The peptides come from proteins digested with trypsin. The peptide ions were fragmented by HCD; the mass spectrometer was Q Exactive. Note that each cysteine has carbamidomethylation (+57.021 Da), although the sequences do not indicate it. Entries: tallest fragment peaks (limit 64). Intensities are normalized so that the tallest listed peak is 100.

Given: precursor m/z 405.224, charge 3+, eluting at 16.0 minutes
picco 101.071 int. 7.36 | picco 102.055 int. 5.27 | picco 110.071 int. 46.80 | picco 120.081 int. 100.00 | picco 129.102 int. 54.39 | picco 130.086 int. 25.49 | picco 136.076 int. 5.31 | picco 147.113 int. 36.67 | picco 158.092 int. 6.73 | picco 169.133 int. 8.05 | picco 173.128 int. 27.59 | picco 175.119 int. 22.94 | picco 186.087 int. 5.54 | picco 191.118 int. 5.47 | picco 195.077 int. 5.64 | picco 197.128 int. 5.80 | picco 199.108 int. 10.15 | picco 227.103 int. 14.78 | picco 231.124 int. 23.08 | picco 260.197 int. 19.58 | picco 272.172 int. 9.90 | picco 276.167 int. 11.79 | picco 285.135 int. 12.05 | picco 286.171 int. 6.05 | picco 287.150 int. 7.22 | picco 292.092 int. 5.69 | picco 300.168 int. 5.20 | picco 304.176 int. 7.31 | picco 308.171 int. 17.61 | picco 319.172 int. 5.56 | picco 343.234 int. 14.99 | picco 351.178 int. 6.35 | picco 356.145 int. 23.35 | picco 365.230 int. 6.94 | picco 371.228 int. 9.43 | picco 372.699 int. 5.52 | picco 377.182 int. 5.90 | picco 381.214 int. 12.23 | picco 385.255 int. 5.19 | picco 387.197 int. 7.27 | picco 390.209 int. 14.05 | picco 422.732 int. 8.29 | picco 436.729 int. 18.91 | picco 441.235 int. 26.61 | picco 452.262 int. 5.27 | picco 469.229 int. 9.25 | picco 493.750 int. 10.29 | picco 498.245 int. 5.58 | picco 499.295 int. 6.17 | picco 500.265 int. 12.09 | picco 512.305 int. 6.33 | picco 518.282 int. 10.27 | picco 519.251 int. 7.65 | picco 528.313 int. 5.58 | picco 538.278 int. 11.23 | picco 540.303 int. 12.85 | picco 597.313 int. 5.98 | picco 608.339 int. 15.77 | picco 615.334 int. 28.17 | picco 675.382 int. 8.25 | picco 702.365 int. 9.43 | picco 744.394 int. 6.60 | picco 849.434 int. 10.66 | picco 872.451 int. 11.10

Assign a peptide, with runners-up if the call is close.
VKHFSPEELK (confident)

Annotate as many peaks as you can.
imm(F) 120.081
y1-H2O 129.102
imm(H) 110.071
y1 147.113
y5 615.334
y1-NH3 130.086
internal PEE 356.145
y2 260.197
y5^2+ 308.171
internal PE 227.103
internal KHFS 500.265
internal HF 285.135
y7 849.434
y8^2+ 493.750
y4 518.282
internal PE-CO 199.108
y3-H2O 371.228
y6 702.365
internal PEEL 469.229
b3 365.230
imm(E) 102.055
b5^2+ 300.168

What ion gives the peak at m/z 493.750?
The ion at m/z 493.750 is y8^2+, corresponding to the last 8 residues (HFSPEELK), charge 2+.

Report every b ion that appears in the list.
b3 and b5.